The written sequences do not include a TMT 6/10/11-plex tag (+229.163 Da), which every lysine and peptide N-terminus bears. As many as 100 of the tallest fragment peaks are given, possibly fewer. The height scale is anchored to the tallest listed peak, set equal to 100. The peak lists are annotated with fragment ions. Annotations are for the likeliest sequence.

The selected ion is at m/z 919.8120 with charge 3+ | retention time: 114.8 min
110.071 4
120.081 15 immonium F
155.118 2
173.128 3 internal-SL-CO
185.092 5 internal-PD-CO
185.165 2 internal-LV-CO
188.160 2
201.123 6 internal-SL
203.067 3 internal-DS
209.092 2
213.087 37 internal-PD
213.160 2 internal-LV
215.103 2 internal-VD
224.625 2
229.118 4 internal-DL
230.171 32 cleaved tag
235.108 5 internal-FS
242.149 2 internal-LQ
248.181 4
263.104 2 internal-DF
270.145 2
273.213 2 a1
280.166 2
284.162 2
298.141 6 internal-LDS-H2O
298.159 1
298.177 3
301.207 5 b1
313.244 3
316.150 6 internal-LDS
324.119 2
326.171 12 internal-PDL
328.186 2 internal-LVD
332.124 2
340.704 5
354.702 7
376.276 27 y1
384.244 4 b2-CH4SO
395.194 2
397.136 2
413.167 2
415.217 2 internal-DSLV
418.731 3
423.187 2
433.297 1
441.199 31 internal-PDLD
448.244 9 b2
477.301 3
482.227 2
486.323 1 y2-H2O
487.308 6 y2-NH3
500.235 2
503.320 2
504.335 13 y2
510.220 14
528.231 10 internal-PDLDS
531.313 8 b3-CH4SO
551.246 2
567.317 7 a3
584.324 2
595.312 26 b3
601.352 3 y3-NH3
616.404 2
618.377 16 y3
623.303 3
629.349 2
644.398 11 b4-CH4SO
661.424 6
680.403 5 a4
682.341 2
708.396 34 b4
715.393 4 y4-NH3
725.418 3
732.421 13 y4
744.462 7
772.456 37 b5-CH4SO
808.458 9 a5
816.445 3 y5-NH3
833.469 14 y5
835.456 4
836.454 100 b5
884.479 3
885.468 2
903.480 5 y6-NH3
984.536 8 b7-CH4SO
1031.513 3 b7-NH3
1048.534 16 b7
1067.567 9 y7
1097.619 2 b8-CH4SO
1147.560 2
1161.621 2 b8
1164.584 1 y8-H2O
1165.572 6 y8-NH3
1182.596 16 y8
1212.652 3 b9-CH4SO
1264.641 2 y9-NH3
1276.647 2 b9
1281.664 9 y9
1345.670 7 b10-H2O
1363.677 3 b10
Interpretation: AM(ox)FLQPDLDSLVDFSTNNQK (secure)
Elemental formula: C116[13C]8H195N27[15N]2O39S
Precursor mass error: +1.6 ppm
Explained intensity: 84%
Backbone bonds with an ion: 17 of 19
Protein match: Myb-binding protein 1A (MYBBP1A, Q9BQG0)
Protein positions: 412-431
Order taken from the database: P6-D7, F14-S15

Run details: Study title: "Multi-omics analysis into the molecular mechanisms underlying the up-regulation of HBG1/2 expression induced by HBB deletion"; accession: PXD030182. Source organism: Homo sapiens. Experimental condition: strain: HUDEP2; material: cells; mixed conditions: wild type and HBB knockout. enzyme=trypsin. Instrument and fragmentation method: LTQ Orbitrap, HCD.